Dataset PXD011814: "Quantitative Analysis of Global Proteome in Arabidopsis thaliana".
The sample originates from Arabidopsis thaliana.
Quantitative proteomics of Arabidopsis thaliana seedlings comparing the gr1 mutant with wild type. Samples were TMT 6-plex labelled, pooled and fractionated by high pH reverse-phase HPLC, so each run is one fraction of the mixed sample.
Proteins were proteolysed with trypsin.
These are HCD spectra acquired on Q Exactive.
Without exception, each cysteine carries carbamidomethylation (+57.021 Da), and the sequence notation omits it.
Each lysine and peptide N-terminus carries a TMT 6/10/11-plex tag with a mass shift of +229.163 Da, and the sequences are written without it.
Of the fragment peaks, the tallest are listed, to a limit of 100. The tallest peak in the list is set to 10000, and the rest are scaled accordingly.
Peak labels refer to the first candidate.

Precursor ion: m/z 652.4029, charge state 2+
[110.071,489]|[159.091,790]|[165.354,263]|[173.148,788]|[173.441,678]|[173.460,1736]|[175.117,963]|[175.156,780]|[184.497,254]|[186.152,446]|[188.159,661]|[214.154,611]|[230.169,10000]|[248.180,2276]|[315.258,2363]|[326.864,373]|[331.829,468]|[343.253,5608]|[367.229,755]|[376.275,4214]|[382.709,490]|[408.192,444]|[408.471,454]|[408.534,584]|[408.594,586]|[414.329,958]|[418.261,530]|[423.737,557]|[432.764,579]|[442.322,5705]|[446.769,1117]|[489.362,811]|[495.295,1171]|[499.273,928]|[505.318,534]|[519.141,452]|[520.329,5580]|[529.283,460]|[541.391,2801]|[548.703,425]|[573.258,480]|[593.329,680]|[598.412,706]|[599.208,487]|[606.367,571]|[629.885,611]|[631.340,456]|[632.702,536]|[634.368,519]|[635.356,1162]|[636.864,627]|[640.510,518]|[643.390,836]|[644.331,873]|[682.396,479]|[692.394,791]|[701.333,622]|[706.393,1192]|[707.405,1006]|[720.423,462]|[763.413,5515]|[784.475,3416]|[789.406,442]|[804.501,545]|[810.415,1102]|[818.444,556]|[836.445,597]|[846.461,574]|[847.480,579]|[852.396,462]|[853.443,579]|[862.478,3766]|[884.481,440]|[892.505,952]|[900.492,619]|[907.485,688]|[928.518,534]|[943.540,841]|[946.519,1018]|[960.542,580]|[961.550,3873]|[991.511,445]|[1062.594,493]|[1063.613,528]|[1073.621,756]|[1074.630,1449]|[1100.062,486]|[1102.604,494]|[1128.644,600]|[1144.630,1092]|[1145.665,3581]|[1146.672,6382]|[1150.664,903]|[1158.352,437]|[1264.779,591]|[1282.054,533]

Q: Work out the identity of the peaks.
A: 376.275: y1+ +K | 520.329: y3+ +GS | 635.356: y4+ +D | 706.393: y5+ +A | 763.413: y6+ +G | 862.478: y7+ +V | 961.550: y8+ +V | 343.253: b1+ +L | 442.322: b2+ +V | 541.391: b3+ +V | 598.412: b4+ +G | 784.475: b6+ +AD | 943.540: y8-H2O+ | 315.258: a1+ | 414.329: a2+ | 643.390: p-H2O++ | 230.169: whole tag

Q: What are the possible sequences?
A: LVVGADGSK
Reliability: firm

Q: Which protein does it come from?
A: Ubiquinone biosynthesis monooxygenase COQ6, mitochondrial (COQ6, A0A5S9XFA2), residues 237 to 245.

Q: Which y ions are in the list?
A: y1, y3, y4, y5, y6, y7 and y8.

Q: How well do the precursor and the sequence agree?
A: With a calculated m/z of 652.4029, the error comes to 0.0 ppm.